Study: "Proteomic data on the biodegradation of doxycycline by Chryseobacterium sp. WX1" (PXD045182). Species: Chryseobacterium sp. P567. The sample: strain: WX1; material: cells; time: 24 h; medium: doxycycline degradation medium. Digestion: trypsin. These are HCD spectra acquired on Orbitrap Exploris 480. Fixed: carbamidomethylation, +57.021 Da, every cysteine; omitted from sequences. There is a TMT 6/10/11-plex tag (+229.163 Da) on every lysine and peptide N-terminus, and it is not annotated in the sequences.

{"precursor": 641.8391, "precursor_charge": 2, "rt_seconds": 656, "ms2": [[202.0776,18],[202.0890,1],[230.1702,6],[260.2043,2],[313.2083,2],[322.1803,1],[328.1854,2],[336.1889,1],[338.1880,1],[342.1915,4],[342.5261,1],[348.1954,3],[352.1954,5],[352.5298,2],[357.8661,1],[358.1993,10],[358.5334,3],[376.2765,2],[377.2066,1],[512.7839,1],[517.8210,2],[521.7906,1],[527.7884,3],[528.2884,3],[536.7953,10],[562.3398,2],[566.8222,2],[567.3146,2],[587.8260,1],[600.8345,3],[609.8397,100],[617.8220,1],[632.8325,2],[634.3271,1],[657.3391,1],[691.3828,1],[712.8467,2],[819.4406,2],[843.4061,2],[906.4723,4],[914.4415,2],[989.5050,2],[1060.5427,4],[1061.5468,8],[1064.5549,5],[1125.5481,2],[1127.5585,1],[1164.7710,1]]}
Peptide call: M(+15.99)SQEGEK (high)
Mods: oxidation on M1
Formula: C47[13C]8H93N11[15N]2O19S
Calculated mass: 1281.6640 Da
Matched intensity: 52%
Order taken from the database: G5-E6
Peaks accounted for:
| m/z | ion |
|---|---|
| 376.2765 | y1 |
| 562.3398 | y3 |
| 691.3828 | y4 |
| 819.4406 | y5 |
| 906.4723 | y6 |
| 377.2066 | b1 |
| 657.3391 | b4-CH4SO |
| 843.4061 | b6-CH4SO |
| 609.8397 | precursor-CH4SO(2+) |
| 632.8325 | precursor-H2O(2+) |
| 230.1702 | tag ion |